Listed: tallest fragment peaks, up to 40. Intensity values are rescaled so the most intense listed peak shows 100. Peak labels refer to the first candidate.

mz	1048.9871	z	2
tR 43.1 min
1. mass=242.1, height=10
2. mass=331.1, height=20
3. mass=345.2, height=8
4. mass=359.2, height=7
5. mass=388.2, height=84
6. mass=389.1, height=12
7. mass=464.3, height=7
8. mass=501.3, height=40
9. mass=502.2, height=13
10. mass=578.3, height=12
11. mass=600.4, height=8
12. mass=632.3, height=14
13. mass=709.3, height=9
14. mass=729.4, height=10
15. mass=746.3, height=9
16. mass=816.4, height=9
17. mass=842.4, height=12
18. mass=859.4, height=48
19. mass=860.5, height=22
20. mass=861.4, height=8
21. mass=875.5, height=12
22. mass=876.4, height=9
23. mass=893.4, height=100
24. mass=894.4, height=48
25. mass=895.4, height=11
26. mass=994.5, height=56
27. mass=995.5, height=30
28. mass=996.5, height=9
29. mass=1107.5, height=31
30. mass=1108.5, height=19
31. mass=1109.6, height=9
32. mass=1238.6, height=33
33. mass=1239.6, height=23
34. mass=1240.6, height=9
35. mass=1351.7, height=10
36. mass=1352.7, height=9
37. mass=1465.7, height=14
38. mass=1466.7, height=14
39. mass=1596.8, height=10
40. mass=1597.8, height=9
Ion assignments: 464.3 y4, 578.3 y5, 709.3 y6, 893.4 y8, 994.5 y9, 1107.5 y10, 1238.6 y11, 1351.7 y12, 1465.7 y13, 1596.8 y14, 331.1 b3, 388.2 b4, 501.3 b5, 632.3 b6, 746.3 b7, 859.4 b8, 345.2 y3-H2O, 875.5 y8-H2O, 242.1 b2-H2O, 729.4 b7-NH3, 842.4 b8-NH3, 389.1 b4 M+1, 502.2 b5 M+1, 860.5 b8 M+1, 894.4 y8 M+1, 995.5 y9 M+1, 1108.5 y10 M+1, 1239.6 y11 M+1, 1352.7 y12 M+1, 1466.7 y13 M+1, 1597.8 y14 M+1
Interpretation: [Carbamyl]-SEAGLMNLMLTPSMNTSEK
Estimated confidence: fairly high, 90%
Mods: carbamylation on the N-terminus
Precursor mass error: +0.4 ppm
Backbone bonds with an ion: 12 of 18
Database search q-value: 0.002
Residues whose order the peaks leave open: S1-A3, P12-S13, T16-K19

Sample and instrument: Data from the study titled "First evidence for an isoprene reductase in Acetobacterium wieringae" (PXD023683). Sample details: organism: enrichment culture (Acetobacterium wieringae and Comamonas sp.); material: cells; medium: H2/bicarbonate minimal medium; treatment: no isoprene; time: 10 days. The peptides result from digestion with trypsin. Instrument used: Orbitrap Fusion Lumos. Fragmentation used: HCD. Fragment tolerance: 0.5 m/z.